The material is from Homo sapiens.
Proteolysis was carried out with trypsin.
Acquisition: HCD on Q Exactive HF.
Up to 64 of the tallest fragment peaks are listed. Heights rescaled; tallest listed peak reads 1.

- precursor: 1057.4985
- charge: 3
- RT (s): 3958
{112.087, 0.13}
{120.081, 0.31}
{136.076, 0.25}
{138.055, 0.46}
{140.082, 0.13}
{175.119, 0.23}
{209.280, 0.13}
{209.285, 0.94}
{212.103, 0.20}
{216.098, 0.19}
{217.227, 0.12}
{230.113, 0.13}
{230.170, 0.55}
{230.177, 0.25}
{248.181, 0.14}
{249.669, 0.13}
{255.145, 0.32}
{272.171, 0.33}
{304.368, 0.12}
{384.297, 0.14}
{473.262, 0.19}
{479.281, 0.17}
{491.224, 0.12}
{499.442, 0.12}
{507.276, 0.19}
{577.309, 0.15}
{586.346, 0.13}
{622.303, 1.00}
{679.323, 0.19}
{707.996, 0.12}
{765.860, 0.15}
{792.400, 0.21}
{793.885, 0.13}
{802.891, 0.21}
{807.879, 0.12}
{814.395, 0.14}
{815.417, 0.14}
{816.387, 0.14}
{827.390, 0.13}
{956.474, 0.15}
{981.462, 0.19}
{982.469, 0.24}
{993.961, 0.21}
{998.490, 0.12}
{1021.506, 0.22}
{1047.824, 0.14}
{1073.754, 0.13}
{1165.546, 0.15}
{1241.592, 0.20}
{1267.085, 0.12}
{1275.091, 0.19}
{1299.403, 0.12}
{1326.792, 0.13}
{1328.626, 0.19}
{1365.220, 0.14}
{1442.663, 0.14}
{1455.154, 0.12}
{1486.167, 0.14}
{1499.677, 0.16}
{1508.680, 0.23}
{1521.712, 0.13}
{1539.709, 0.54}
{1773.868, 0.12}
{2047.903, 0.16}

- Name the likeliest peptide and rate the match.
  [+229.1629]-GGYDGYRPSFSNTPNSGYTQSQFSAPR
Certainty: 0.99

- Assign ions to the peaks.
  m/z 112.09: imm R-NH3
m/z 120.08: imm F
m/z 136.08: imm Y
m/z 175.12: y1
m/z 212.10: internal PN
m/z 216.10: internal NT
m/z 230.11: internal TQ
m/z 230.17: tag ion
m/z 255.15: y2-NH3
m/z 272.17: y2
m/z 479.28: a3
m/z 491.22: internal QSQF
m/z 507.28: b3
m/z 577.31: y5
m/z 622.30: b4
m/z 679.32: b5
m/z 765.86: b12²⁺
m/z 792.40: y7
m/z 807.88: b13-NH3²⁺
m/z 816.39: b13²⁺
m/z 981.46: b7-NH3
m/z 982.47: b7-NH3 M+1
m/z 993.96: b17²⁺
m/z 998.49: b7
m/z 1021.51: y9
m/z 1165.55: b9-NH3
m/z 1241.59: y11
m/z 1275.09: y23²⁺
m/z 1328.63: y12
m/z 1442.66: y13
m/z 1521.71: y14-H2O
m/z 1539.71: y14